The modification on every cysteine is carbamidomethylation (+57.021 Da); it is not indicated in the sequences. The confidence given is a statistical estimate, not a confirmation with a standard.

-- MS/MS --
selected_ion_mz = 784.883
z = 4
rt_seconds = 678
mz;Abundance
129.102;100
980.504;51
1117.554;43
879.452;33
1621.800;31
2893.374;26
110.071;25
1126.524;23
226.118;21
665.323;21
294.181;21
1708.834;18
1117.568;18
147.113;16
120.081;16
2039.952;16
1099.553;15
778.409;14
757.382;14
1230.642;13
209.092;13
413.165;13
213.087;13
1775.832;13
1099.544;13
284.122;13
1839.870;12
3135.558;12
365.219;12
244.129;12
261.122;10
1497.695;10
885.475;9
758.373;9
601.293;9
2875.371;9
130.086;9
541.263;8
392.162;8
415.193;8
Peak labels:
147.113	y1+
294.181	y2+
365.219	y3+
665.323	y6+
778.409	y7+
879.452	y8+
980.504	y9+
1117.568	y10+
1230.642	y11+
1621.800	y14+
1708.834	y15+
1839.870	y16+
2039.952	y18+
1126.524	y20++
2893.374	y27+
244.129	b2+
415.193	b4+
601.293	b6+
757.382	b8+
885.475	b9+
1775.832	b17+
129.102	y1-H2O+
130.086	y1-NH3+
1099.553	y10-H2O+
2875.371	y27-H2O+
226.118	b2-H2O+
284.122	b3-NH3+
1497.695	b15-H2O+
213.087	internal PD
261.122	internal PY
392.162	internal PYM
413.165	internal PDAE
110.071	imm H
120.081	imm F
Sequence: DKGNSVGVKPDAEMSPYMLHTTLGNEAFK 99%
Modified residues: none | Calculated monoisotopic mass: 3135.5005 Da | Share of listed intensity explained: 87% | Bond coverage: 19 of 28 | Order taken from the database: D1-K2, G3-N4, S5-V6, G7-V8, P10-D11, A12-E13, P16-Y17, G24-E26

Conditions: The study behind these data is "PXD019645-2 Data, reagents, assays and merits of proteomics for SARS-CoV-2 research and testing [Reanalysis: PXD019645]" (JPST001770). The digest was prepared with trypsin. The experiment used Orbitrap Fusion Lumos as its mass spectrometer.